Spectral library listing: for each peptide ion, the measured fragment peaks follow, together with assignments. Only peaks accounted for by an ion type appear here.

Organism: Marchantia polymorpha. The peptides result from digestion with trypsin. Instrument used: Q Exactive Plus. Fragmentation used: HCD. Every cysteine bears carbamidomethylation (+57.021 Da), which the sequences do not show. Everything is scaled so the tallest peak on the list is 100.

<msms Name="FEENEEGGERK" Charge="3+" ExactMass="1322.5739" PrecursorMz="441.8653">
<moz>102.055 120.081 129.102 130.086 147.113 226.082 244.092 249.123 273.653 277.118 329.170 459.715 489.280 515.232 524.237 546.299 579.754 588.759 675.340 804.383</moz>
<I>28 100 40 12 29 5 7 23 6 8 5 6 5 14 9 28 12 9 13 5</I>
<ion>"imm(E)" "imm(F)" "y1-H2O" "y1-NH3" "y1" "internal-EN-H2O" "internal-EN" "a2" "y5 2+" "b2" "y6-H2O 2+" "y8 2+" "y4" "y9-H2O 2+" "y9 2+" "y5" "y10-H2O 2+" "y10 2+" "y6" "y7"</ion>
</msms>
ID confidence: confident

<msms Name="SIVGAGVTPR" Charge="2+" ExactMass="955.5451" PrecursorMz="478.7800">
<moz>129.066 129.102 157.097 173.128 175.119 201.123 255.145 272.171 373.218 472.287 529.307 600.345 657.366 756.434</moz>
<I>6 11 11 100 9 59 6 6 10 5 30 18 83 69</I>
<ion>"internal-GA" "internal-VG-CO" "internal-VG" "a2" "y1" "b2" "y2-NH3" "y2" "y3" "y4" "y5" "y6" "y7" "y8"</ion>
</msms>
ID confidence: confident

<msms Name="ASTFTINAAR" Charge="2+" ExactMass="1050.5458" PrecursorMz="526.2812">
<moz>120.081 131.082 143.081 159.076 175.119 221.128 242.113 246.156 249.123 317.190 387.714 431.235 438.240 544.320 645.367 774.420 792.437 893.485</moz>
<I>32 11 6 16 22 33 37 11 13 9 8 50 53 48 100 7 56 24</I>
<ion>"imm(F)" "a2" "internal-AA" "b2" "y1" "internal-TF-CO" "b3-H2O" "y2" "internal-TF" "y3" "y7-H2O 2+" "y4" "y8-H2O 2+" "y5" "y6" "y7-H2O" "y7" "y8"</ion>
</msms>
ID confidence: confident